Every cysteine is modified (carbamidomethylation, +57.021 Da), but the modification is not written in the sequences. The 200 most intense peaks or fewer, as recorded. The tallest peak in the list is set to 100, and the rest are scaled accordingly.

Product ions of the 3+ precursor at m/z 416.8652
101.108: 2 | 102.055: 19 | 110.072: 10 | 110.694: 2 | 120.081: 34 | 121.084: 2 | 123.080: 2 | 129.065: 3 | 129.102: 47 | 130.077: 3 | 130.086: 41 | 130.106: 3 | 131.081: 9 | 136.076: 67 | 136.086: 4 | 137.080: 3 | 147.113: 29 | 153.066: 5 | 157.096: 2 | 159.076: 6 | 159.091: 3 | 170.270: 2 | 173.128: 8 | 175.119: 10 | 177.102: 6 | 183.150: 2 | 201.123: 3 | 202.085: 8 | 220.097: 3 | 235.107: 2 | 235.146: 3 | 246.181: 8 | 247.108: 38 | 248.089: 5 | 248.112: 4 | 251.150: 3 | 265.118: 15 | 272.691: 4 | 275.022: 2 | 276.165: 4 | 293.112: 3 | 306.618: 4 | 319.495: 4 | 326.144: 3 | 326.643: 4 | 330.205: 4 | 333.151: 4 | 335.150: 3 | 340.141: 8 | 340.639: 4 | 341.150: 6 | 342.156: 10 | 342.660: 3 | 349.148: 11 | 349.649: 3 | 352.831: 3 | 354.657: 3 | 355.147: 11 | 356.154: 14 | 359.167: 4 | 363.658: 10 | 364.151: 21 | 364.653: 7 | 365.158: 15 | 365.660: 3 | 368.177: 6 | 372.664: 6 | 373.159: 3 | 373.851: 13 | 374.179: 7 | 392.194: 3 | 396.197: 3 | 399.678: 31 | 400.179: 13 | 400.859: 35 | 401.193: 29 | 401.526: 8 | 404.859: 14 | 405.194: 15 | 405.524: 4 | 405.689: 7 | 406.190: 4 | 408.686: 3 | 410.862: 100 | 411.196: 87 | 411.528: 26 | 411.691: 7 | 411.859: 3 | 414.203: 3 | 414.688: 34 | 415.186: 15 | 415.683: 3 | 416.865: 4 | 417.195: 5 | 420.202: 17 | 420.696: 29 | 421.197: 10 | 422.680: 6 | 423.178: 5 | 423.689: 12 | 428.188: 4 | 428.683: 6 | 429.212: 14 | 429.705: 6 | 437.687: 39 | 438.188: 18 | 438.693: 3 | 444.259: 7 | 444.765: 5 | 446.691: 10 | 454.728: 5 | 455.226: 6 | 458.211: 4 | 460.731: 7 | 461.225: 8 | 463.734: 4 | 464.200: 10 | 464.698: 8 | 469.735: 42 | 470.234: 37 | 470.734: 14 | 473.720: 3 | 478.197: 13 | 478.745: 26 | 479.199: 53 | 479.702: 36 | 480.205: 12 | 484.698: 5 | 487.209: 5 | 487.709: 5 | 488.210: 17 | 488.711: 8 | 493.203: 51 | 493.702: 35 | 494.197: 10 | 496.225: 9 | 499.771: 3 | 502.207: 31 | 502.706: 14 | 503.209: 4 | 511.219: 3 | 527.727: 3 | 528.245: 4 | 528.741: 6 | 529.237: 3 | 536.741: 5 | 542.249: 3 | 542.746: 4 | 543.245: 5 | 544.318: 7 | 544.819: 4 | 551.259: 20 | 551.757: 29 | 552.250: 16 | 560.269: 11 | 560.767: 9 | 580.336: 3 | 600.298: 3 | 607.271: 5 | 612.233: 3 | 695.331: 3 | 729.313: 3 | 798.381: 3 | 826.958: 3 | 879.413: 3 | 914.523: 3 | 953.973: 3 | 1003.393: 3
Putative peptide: EYVLPSFEVK plus a calcium ion in place of two protons (+37.947 Da), site not determined [probable, 90%]
Neutral mass: 1247.574 Da
Explained peaks: Imm-K 101.108; a1+ 102.055; Imm-F 120.081; Imm-F isotope 121.084; y1-H2O+ 129.102; y1-NH3+ 130.086; y1-H2O+ isotope 130.106; Imm-Y 136.076; Imm-Y isotope 137.080; y1+ 147.113; y2+ 246.181; a2+ 265.118; b2+ 293.112; y8+++ 319.495; y6-H2O++ 363.658; y6-NH3++ 364.151; y6-NH3++ isotope 364.653; y6++ 372.664; y9+++ 373.851; p-H2O+++ 410.862; p-H2O+++ isotope 411.196; p-H2O+++ 2nd isotope 411.528; p-H2O+++ 3rd isotope 411.859; p+++ 416.865; p+++ isotope 417.195; y7-H2O++ 420.202; y7-NH3++ 420.696; y7-NH3++ isotope 421.197; y7++ 429.212; y8-H2O++ 469.735; y8-H2O++ isotope 470.234; y8-H2O++ 2nd isotope 470.734; y8++ 478.745; y9-H2O++ 551.259; y9-NH3++ 551.757; y9++ 560.269; y9++ isotope 560.767; b8+ 1003.393

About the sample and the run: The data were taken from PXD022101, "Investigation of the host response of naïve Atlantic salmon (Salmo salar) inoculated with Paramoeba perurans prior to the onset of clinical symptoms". The sample was sourced from Salmo salar. The sample: material: blood serum. The protein sample was treated with trypsin for digestion. Note that the data were acquired on Q Exactive with HCD fragmentation.